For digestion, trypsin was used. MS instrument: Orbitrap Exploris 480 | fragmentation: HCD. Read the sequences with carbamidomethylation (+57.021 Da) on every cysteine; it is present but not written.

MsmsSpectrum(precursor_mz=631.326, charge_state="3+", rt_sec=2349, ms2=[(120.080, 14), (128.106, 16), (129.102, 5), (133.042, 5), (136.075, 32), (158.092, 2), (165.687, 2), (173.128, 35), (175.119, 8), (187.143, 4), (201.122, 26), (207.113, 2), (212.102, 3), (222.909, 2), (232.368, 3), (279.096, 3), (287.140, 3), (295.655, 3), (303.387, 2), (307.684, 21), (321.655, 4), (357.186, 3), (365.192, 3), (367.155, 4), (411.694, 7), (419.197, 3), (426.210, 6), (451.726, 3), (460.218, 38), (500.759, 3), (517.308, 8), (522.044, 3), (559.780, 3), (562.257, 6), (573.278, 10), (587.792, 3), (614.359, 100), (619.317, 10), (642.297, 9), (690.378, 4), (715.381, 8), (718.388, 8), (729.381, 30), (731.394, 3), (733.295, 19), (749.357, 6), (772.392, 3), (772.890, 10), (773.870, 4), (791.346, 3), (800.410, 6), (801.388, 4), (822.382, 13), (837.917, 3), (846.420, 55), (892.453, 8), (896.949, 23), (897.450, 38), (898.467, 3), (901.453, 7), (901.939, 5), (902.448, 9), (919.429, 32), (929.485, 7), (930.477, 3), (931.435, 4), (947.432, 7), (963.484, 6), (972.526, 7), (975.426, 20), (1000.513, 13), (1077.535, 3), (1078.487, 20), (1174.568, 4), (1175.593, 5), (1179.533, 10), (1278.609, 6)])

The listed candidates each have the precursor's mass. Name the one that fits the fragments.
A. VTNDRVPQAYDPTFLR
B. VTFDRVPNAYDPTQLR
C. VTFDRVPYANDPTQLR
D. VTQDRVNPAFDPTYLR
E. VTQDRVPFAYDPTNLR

B

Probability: 0.99
Assigned peaks: y1 at 175.119 | y4 at 517.308 | y5 at 614.359 | y5^2 at 307.684 | y6 at 729.381 | y6^2 at 365.192 | y7 at 892.453 | y8 at 963.484 | y9 at 1077.535 | y10 at 1174.568 | y10^2 at 587.792 | y12^2 at 715.381 | y13^2 at 772.890 | y14^2 at 846.420 | y15^2 at 896.949 | b2 at 201.122 | b5 at 619.317 | b6 at 718.388 | b8 at 929.485 | b9 at 1000.513 | b9^2 at 500.759 | b11 at 1278.609 | y1-NH3 at 158.092 | y14-NH3^2 at 837.917 | b10-H2O^2 at 573.278 | a2 at 173.128 | a9 at 972.526 | internal PN at 212.102 | internal YD at 279.096 | imm F at 120.080 | imm Y at 136.075 | y15^2 M+1 at 897.450